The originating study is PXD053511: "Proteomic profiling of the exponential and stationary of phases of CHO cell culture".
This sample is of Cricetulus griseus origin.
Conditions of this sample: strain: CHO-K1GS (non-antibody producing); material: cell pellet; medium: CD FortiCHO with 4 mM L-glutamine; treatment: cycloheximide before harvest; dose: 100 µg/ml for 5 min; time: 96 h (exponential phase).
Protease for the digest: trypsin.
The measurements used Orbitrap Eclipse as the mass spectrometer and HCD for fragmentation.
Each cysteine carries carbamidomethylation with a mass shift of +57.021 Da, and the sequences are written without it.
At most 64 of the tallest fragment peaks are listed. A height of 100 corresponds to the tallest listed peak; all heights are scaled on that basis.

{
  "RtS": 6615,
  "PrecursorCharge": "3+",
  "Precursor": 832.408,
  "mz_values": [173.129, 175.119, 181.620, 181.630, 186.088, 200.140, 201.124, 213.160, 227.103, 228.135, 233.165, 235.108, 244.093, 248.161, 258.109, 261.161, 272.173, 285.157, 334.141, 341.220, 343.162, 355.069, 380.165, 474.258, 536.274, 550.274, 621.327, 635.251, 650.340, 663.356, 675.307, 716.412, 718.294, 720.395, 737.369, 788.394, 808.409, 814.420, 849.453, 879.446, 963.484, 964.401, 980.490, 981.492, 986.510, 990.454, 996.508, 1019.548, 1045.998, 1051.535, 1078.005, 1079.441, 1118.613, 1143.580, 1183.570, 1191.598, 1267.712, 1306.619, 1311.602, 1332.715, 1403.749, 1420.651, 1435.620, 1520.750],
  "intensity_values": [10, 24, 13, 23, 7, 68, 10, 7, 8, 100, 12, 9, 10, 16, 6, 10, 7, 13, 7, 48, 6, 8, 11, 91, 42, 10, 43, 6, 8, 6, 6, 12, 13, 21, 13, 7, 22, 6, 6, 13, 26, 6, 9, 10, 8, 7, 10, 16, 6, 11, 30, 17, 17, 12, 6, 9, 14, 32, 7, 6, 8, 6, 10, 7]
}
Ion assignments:
a2+	200.140
internal PE	227.103
b2+	228.135
internal DQ	244.093
y2+	248.161
b3+	341.220
internal DLN	343.162
y4+	474.258
y5+	621.327
internal PFDQM(ox)	635.251
y6+	720.395
y8+	963.484
y18-CH4SO++	1045.998
y18++	1078.005
y10+	1191.598
y11+	1306.619
y13+	1520.750
Peptide call: NIIPFDQM(ox)TIDDLNEVFPETK, 99%
Modified residues: oxidation on M8
Molecular formula: C111H171N25O38S
Theoretical neutral mass: 2494.1938 Da
Bond coverage: 10 of 20
From protein: ATP synthase peripheral stalk subunit d, mitochondrial (Atp5pd, G3GTF9)
Position in protein: 124-144